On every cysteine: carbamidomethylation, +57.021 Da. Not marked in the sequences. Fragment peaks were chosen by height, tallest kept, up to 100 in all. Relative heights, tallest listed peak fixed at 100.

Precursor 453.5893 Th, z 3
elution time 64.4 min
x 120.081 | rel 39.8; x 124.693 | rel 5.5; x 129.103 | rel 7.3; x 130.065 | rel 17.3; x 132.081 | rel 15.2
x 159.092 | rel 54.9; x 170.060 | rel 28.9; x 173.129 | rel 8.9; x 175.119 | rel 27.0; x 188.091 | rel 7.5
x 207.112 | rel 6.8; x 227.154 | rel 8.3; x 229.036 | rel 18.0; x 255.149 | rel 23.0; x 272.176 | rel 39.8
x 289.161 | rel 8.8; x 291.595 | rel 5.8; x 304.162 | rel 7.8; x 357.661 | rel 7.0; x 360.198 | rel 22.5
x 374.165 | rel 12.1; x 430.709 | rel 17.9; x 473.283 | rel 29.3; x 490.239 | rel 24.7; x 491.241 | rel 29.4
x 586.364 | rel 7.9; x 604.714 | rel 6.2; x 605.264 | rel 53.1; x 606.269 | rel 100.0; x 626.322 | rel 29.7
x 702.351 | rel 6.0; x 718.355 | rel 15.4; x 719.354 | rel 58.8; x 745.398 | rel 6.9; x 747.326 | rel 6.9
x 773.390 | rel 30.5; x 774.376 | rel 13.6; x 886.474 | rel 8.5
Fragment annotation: 175.119 y1 +R; 289.161 y3 +GG; 360.198 y4 +A; 473.283 y5 +L; 586.364 y6 +L; 626.322 b6; 773.390 b7 +F; 886.474 b8 +L; 745.398 a7; 120.081 imm(F)
Top hit: RSPVGEFLLAGGR (0.99)
Modifications: none | Calculated monoisotopic mass: 1357.7466 Da | Mass error: -0.4 ppm | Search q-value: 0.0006 | Source protein: Tuberin (TSC2, P49815) | Position in protein: 1044-1056 | Species: Homo sapiens | Neutral mass: 1357.746 Da | Order not fixed by the main ion series: R1-E6

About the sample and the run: Taxonomy: Homo sapiens. Sample conditions: material: frontal cortex; clinical group: Alzheimer's disease. Peptides were produced with trypsin as the protease. Fragmentation: HCD; instrument: Orbitrap Eclipse.